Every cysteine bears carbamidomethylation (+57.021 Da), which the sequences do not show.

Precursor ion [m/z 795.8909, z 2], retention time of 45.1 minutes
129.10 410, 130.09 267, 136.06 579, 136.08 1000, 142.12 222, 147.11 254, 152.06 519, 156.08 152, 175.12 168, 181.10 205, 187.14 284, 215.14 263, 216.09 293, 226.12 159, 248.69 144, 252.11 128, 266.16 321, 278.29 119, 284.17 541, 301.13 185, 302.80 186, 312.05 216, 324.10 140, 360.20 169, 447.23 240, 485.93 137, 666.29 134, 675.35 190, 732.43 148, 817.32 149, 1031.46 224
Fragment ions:
mz,ion
147.11,y1 +K
284.17,y2 +H
447.23,y3 +Y
675.35,y5 +DI
215.14,b2 +LT
1031.46,b8
129.10,y1-H2O
130.09,y1-NH3
266.16,y2-H2O
360.20,b3-H2O
187.14,a2
301.13,internal-YH
324.10,internal-YC
136.08,immonium Y
Peptide: LTYCLQHDIYHK, 99%
Chemical formula: C72H107N19O20S | Monoisotopic mass: 1589.7660 Da | Precursor error: +0.8 ppm | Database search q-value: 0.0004 | Taxon: Proteus mirabilis | Observed mass: 1589.767 Da | Stretches of unproven order: L1-T2, Y3-H7

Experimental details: Species in the dataset: Candida albicans and Proteus mirabilis HI4320. enzyme=trypsin. Acquisition instrument: Q Exactive HF.